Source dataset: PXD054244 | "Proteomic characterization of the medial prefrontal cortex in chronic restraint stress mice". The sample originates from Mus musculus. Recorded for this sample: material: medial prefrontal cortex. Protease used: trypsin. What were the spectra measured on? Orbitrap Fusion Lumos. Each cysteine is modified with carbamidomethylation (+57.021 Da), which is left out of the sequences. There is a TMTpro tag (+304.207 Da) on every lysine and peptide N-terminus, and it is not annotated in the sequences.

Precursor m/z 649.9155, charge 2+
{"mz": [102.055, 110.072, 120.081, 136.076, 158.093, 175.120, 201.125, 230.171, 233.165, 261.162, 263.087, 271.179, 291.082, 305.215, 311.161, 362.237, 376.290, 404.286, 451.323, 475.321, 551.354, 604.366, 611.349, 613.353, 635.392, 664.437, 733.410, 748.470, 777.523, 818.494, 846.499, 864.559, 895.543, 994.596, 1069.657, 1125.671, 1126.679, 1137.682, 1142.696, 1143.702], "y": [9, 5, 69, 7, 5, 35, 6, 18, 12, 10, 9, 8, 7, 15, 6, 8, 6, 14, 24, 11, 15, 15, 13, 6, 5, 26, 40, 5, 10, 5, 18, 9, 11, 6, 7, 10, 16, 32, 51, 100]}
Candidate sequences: {"VFLLSFIR": "near certain"}
PTMs: only the fixed ones
Calculated monoisotopic mass: 1297.8083 Da
Precursor error: +6.3 ppm
Explained intensity: 34%
Bonds covered: 6 of 7
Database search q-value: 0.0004
Protein match: Plexin-A4 (Plxna4, Q80UG2)
Location: 1362-1369
Species: Mus musculus
Neutral mass: 1297.816 Da
Residues the ladder does not order: F6-I7
Annotation: 175.120 [y(1)]; 635.392 [y(5)]; 748.470 [y(6)]; 895.543 [y(7)]; 404.286 [b(1)]; 551.354 [b(2)]; 664.437 [b(3)]; 777.523 [b(4)]; 864.559 [b(5)]; 158.093 [y(1)-17]; 271.179 [y(2)-17]; 376.290 [a(1)]; 120.081 [imm(F)]; 305.215 [cleaved tag]